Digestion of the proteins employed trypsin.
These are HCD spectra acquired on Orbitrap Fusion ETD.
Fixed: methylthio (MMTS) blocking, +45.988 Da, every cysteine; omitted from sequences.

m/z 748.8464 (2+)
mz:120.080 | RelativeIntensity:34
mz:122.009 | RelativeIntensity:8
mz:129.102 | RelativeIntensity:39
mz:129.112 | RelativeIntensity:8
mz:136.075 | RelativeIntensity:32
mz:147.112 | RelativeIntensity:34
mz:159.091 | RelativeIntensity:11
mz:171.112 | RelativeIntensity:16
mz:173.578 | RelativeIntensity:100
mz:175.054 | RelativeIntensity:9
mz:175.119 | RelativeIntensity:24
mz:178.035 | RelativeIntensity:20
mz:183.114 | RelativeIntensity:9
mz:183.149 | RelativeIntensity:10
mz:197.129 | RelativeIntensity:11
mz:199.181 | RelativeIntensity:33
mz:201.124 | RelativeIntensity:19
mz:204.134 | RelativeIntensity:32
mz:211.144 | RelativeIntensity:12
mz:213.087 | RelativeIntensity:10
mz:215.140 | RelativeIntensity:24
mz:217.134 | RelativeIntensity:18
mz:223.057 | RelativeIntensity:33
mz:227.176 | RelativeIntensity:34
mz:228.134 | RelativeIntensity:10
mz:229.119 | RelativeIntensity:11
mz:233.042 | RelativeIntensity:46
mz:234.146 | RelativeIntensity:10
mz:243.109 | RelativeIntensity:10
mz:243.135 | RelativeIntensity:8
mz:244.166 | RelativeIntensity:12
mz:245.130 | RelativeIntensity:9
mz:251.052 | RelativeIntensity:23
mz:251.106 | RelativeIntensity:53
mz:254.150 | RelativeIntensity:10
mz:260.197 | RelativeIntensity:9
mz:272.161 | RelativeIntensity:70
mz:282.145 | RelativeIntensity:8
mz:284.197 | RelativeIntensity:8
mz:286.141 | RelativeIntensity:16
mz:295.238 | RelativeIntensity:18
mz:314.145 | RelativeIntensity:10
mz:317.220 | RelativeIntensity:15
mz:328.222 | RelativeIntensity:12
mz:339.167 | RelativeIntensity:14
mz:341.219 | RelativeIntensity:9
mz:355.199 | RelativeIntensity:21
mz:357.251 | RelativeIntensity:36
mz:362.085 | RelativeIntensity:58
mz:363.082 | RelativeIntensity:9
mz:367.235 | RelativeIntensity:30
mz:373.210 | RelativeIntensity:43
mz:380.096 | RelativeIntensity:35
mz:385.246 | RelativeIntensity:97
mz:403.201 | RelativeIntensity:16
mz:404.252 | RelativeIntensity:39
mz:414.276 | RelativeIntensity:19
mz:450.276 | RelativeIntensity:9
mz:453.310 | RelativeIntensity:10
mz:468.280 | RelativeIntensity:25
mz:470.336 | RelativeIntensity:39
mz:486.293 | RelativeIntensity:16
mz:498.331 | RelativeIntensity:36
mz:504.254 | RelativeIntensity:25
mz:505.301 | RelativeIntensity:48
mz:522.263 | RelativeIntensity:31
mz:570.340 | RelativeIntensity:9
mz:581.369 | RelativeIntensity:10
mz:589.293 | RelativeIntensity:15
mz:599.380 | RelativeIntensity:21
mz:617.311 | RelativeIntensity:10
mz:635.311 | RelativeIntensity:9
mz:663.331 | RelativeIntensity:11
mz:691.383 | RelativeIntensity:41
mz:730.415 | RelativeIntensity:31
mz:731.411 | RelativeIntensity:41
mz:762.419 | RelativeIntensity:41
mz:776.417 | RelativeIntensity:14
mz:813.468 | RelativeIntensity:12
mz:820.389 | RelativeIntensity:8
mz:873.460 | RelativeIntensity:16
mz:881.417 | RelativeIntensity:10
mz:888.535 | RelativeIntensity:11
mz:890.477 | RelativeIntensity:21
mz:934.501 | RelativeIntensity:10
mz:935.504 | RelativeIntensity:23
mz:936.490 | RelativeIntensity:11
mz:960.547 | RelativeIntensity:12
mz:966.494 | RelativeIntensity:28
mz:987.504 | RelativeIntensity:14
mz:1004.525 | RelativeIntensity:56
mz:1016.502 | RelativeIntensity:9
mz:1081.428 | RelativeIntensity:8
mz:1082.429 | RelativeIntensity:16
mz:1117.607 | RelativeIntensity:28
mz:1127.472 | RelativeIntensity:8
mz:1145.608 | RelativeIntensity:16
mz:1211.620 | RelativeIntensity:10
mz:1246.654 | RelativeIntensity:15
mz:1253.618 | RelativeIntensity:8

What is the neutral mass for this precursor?
Subtract 1.00728 from the m/z and multiply the result by 2: 1495.678 Da.

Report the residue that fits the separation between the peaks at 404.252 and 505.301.
The distance between the peaks is 101.049, which fits the residue mass of threonine (T), 101.048.

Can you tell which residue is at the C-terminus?
Lysine, i.e. K.

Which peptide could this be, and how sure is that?
CTELNQAWTSLGK (confidence 0.99)

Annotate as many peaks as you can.
122.009 a1, 129.102 y1-H2O, 147.112 y1, 159.091 immonium W, 204.134 y2, 223.057 a2, 233.042 b2-H2O, 251.052 b2, 314.145 int(NQA), 317.220 y3, 362.085 b3-H2O, 380.096 b3, 404.252 y4, 505.301 y5, 691.383 y6, 762.419 y7, 873.460 y8-NH3, 890.477 y8, 987.504 y9-NH3, 1004.525 y9, 1117.607 y10, 1246.654 y11

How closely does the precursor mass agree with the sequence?
From the calculated m/z, 748.8472, an error of -1.1 ppm follows.

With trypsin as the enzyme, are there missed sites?
Missed cleavages: none.

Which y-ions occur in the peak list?
y1, y2, y3, y4, y5, y6, y7, y8, y9, y10 and y11.